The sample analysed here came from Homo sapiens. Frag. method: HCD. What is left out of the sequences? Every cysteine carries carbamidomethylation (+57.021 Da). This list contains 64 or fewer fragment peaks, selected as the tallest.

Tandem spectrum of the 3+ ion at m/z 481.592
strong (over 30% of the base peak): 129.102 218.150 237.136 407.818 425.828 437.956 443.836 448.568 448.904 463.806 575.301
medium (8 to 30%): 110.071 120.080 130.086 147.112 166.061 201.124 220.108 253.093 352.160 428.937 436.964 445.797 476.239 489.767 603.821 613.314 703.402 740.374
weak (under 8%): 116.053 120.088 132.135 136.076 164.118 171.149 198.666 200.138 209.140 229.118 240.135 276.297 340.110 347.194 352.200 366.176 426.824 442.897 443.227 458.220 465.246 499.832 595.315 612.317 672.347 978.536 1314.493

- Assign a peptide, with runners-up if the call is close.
    VHDLFQKVEEAK, probability 0.99

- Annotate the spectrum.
    147.112 y1
  218.150 y2
  347.194 y3
  476.239 y4
  575.301 y5
  703.402 y6
  352.200 y6++
  978.536 y8
  489.767 y8++
  603.821 y10++
  672.347 y11++
  448.568 y11+++
  237.136 b2
  352.160 b3
  465.246 b4
  612.317 b5
  740.374 b6
  613.314 b10++
  129.102 y1-H2O
  130.086 y1-NH3
  200.138 y2-H2O
  201.124 y2-NH3
  458.220 y4-H2O
  595.315 y10-NH3++
  209.140 a2
  366.176 internal HDL
  110.071 immonium H
  120.080 immonium F
  448.904 y11+++ isotope